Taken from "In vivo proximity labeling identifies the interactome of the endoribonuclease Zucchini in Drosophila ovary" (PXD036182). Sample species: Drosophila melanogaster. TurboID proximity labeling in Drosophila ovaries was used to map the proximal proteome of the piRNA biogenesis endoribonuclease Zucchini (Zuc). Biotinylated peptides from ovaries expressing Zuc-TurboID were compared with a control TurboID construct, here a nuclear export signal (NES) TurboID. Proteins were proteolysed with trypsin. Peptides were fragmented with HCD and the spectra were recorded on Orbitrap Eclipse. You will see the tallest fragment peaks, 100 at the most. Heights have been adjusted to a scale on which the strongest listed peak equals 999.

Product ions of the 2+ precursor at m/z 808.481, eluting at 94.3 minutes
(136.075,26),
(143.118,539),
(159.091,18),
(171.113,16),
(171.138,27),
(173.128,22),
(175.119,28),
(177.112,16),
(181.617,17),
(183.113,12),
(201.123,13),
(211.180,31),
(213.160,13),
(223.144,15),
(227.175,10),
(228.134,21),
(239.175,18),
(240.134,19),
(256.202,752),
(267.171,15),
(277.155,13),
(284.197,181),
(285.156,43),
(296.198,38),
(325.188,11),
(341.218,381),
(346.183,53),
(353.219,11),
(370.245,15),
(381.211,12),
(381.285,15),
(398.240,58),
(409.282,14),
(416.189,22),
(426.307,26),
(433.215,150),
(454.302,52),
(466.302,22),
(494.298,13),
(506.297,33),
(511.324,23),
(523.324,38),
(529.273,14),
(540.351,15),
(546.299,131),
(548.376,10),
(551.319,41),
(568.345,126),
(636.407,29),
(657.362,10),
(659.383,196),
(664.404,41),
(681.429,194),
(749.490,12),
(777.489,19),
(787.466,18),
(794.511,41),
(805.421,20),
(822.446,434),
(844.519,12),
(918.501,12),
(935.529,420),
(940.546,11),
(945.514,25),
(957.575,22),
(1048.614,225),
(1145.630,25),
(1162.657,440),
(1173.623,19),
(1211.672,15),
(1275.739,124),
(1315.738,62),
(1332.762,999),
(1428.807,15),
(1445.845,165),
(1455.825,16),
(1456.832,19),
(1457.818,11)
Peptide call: [+57.0215]-LLGLNLLYLLSGNR
How sure: 80%
Fragment annotation:
  175.119 y1+
  346.183 y3+
  433.215 y4+
  546.299 y5+
  659.383 y6+
  822.446 y7+
  935.529 y8+
  1048.614 y9+
  1162.657 y10+
  1275.739 y11+
  1332.762 y12+
  1445.845 y13+
  171.113 b1+
  284.197 b2+
  341.218 b3+
  454.302 b4+
  568.345 b5+
  681.429 b6+
  794.511 b7+
  957.575 b8+
  416.189 y4-NH3+
  529.273 y5-NH3+
  805.421 y7-NH3+
  918.501 y8-NH3+
  1145.630 y10-NH3+
  1315.738 y12-NH3+
  1428.807 y13-NH3+
  551.319 b5-NH3+
  664.404 b6-NH3+
  777.489 b7-NH3+
  940.546 b8-NH3+
  143.118 a1+
  256.202 a2+
  426.307 a4+
  540.351 a5+
  173.128 int(LS-CO)
  183.113 int(LS-H2O)
  201.123 int(LS)
  227.175 int(LL)
  228.134 int(LN)
  277.155 int(LY)
  285.156 int(GLN)
  398.240 int(LGLN)
  136.075 imm(Y)